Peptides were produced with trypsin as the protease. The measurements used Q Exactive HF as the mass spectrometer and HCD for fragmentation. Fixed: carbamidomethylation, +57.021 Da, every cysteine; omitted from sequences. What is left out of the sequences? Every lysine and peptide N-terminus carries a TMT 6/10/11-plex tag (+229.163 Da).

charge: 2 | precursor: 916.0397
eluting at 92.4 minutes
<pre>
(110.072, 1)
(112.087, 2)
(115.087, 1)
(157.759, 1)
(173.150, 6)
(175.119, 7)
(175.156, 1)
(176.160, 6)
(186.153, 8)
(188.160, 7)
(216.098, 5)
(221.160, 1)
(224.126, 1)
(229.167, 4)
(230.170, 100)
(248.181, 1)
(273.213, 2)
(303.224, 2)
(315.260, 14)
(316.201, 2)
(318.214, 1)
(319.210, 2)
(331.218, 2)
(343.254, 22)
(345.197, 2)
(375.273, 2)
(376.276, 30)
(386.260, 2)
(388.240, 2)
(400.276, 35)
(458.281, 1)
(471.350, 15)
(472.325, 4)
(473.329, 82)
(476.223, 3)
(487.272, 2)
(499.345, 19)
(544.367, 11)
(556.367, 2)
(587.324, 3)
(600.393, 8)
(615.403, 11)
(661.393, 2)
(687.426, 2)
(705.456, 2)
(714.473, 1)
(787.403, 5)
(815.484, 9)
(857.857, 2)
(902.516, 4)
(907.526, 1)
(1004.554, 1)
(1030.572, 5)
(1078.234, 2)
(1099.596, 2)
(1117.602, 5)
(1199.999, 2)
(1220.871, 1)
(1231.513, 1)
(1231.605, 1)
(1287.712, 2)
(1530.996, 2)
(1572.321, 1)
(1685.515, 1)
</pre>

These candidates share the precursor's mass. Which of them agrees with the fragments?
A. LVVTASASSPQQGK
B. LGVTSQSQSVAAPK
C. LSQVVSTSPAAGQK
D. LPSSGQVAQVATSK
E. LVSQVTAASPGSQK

The answer is B.

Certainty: firm
Fragment assignments: {"230.170": "whole tag", "473.329": "y2", "400.276": "b2", "376.276": "y1", "343.254": "b1", "499.345": "b3", "471.350": "a3", "315.260": "a1", "544.367": "y3", "615.403": "y4", "815.484": "b6", "600.393": "b4", "1030.572": "b8", "216.098": "internal SQ", "1117.602": "b9", "902.516": "b7", "687.426": "b5", "1099.596": "b9-H2O", "1287.712": "b11", "907.526": "prec-NH3²⁺", "714.473": "y5"}